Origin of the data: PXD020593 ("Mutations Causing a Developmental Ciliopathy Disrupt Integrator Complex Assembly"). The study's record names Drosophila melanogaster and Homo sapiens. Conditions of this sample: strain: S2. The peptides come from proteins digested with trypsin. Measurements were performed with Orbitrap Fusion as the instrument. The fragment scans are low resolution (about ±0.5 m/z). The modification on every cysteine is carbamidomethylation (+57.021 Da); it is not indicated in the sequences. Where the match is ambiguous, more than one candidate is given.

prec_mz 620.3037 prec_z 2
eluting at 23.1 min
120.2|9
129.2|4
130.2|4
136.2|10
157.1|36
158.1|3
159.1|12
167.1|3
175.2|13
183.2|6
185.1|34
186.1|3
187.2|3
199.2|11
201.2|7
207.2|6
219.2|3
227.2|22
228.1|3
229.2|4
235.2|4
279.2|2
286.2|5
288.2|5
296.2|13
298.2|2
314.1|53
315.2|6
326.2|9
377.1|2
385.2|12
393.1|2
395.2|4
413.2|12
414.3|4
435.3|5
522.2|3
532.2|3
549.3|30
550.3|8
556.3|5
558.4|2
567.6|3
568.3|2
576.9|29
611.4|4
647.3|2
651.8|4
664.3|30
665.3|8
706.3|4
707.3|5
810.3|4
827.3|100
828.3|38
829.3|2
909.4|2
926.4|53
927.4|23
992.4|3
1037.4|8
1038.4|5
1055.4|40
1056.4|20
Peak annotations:
mz,ion
175.2,y1
288.2,y2
435.3,y3
549.3,y4
664.3,y5
827.3,y6
926.4,y7
1055.4,y8
576.9,y9++
185.1,b2
314.1,b3
413.2,b4
532.2,y4-NH3
647.3,y5-NH3
810.3,y6-NH3
909.4,y7-NH3
167.1,b2-H2O
296.2,b3-H2O
395.2,b4-H2O
157.1,a2
286.2,a3
385.2,a4
611.4,precursor-H2O++
120.2,immonium F
136.2,immonium Y
550.3,y4 isotope
665.3,y5 isotope
828.3,y6 isotope
927.4,y7 isotope
1056.4,y8 isotope
Putative peptide: SPEVYDNFLR, very strong, 99%
Modifications: none; Backbone bonds with an ion: 9 of 9; Protein match: Paired amphipathic helix protein Sin3a (Sin3A, A0A0B4K765); Taxon: Drosophila melanogaster; Measured neutral mass: 1238.593 Da; Order taken from the database: none